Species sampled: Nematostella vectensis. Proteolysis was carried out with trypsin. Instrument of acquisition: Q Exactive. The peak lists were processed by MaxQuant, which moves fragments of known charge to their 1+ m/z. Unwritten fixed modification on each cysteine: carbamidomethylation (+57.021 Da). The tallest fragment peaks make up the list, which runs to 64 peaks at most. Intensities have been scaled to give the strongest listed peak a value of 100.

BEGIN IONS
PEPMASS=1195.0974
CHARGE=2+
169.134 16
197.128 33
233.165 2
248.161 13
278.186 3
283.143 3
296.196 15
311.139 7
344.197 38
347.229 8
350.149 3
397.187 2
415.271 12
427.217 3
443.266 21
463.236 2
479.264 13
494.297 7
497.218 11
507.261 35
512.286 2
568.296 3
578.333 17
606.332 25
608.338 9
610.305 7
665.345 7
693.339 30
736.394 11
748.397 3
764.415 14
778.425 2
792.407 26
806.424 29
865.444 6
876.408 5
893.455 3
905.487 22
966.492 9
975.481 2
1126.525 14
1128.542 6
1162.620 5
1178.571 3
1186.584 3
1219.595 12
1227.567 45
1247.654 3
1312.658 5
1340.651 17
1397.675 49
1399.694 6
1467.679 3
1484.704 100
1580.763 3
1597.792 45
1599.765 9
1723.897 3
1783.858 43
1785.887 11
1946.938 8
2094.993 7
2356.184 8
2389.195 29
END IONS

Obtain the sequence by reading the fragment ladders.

The precursor has m/z 1195.0974 and charge 2+, which gives a neutral mass of 2388.180 Da.

y ladder, read from the C-terminal end, beginning with water plus a proton (19.018):
y2 248.161: +229.143 = a gap that fits K + T (order open)
y3 347.229: +99.068 = V
y4 494.297: +147.068 = F
y5 608.338: +114.041 = N
y6 736.394: +128.056 = Q
y7 865.444: +129.050 = E
y8 966.492: +101.048 = T
y9 1126.525: +160.033 = C(+57.02)
y10 1227.567: +101.042 = T
y11 1340.651: +113.084 = L/I
y12 1397.675: +57.024 = G
y13 1484.704: +87.029 = S
y14 1597.792: +113.088 = L/I
y15 1783.858: +186.066 = W
y16 1946.938: +163.080 = Y
From: last y ion; to: whole peptide (MH+); difference: 442.25 = a gap, left open

Reading from the N-terminal end, the b series starts at a proton (1.007):
b2 197.128: +196.121 = a gap that fits P + V (order open)
b3 296.196: +99.068 = V
b4 443.266: +147.070 = F
b5 606.332: +163.066 = Y
b6 792.407: +186.075 = W
b7 905.487: +113.080 = L/I
b? 1162.620: +257.133 = a gap that fits A + W, or E + K, or R + T (order open)

What the steps support is {196.121}VFYWLSGLTCTEQNFV{229.143}; they leave the rest open. Leu and Ile weigh the same, so both are written L.

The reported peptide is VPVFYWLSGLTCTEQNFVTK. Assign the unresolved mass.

196.121 Da is VP, whose residues add up to 196.121.
229.143 Da is TK, whose residues add up to 229.143.
Total: 2388.182 Da calculated, 2388.180 Da from the precursor.

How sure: confident
Peak identities:
mz,ion
1484.704,y13
1397.675,y12
1227.567,y10
1597.792,y14
1783.858,y15
344.197,internal-PVF
507.261,internal-PVFY
197.128,b2
693.339,internal-PVFYW
806.424,internal-PVFYWL
2389.195,precursor
792.407,b6
606.332,b5
905.487,b7
443.266,b4
578.333,a5
1340.651,y11
169.134,a2
296.196,b3
1126.525,y9
764.415,a6
248.161,y2
415.271,a4
497.218,internal-FYW
736.394,y6
608.338,y5
966.492,y8
347.229,y3
1946.938,y16
494.297,y4
311.139,internal-FY
610.305,internal-FYWL
865.444,y7
1162.620,b10
1467.679,y13-NH3
283.143,internal-FY-CO
1186.584,precursor-NH3^2
1580.763,y14-NH3
278.186,b3-H2O
350.149,internal-YW
463.236,internal-YWL